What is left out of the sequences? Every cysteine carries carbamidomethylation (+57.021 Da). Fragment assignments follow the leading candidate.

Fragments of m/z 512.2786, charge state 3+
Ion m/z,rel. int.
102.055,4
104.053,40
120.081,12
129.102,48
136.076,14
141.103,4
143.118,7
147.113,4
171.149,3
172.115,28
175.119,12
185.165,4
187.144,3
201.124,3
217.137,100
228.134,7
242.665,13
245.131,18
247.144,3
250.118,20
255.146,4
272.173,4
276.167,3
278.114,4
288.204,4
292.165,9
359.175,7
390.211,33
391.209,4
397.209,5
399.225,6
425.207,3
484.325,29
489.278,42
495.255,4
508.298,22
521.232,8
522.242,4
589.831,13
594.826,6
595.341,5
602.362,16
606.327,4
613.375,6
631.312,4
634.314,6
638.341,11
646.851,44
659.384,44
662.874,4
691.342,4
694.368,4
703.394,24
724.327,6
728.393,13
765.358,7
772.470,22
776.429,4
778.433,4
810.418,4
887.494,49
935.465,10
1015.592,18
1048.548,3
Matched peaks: y1 at 175.119, y2 at 288.204, y4 at 484.325, y4^2 at 242.665, y5 at 613.375, y6 at 728.393, b2 at 292.165, b6 at 694.368, imm(E) at 102.055, imm(F) at 120.081, imm(Y) at 136.076
Peptide call: YKPFTGLDEPVIR
Match probability: 0.90
Elemental formula: C72H111N17O20
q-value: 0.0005
Order not fixed by the main ion series: Y1-K2, P3-G6, P10-V11
Likely co-fragmented peptide: MINYKDLGLVNTR (3+, m/z 512.95): b2 at 245.131, y2 at 276.167, b3 at 359.175, y3 at 390.211, y4 at 489.278, b4 at 522.242, y5 at 602.362, y6 at 659.384, b6 at 765.358, y7 at 772.470, y8 at 887.494, b8 at 935.465, y9 at 1015.592, b9 at 1048.548

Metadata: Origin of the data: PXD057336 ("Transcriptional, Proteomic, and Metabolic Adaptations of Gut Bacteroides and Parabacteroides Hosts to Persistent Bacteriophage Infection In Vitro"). Proteins were subjected to digestion with trypsin. Run on Orbitrap Exploris 480, fragmented with HCD.